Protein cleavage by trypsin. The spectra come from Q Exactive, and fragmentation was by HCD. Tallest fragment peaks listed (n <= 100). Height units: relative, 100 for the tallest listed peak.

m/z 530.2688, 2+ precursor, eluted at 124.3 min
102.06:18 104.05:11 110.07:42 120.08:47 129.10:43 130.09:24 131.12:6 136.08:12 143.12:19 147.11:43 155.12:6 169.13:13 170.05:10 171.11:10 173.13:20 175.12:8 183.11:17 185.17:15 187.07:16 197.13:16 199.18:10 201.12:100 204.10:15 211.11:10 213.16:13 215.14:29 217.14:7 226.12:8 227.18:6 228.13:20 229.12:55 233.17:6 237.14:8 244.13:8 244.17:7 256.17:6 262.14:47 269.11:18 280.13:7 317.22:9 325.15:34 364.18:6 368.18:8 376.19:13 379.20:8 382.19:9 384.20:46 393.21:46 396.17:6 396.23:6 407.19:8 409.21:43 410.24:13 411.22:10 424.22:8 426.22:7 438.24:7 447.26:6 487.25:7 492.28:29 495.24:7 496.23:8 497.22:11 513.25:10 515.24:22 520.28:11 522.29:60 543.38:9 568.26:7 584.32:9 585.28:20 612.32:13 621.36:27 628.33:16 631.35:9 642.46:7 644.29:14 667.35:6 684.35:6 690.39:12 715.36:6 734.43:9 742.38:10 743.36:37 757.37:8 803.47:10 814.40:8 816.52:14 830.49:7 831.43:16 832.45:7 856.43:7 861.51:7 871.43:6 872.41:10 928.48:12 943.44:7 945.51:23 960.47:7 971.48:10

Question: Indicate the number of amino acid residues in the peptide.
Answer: 9 residues.

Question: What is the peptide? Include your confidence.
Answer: VEFVHMLNA
Certainty: 99%

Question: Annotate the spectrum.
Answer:
102.06 immonium E
104.05 immonium M
110.07 immonium H
120.08 immonium F
187.07 y2-NH3
201.12 a2
204.10 y2
211.11 b2-H2O
229.12 b2
368.18 internal VHM
376.19 b3
382.19 internal HML
384.20 internal FVH
496.23 internal HMLN
513.25 internal EFVH
515.24 internal FVHM
568.26 y5-NH3
585.28 y5
612.32 b5
684.35 y6
715.36 a6
743.36 b6
814.40 y7-NH3
856.43 b7
943.44 y8-NH3
960.47 y8

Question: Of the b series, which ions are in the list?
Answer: b2, b3, b5, b6 and b7.

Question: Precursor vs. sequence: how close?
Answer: By calculation the m/z is 530.2682, which means an error of +1.1 ppm.

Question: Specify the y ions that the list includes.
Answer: y2, y5, y6 and y8.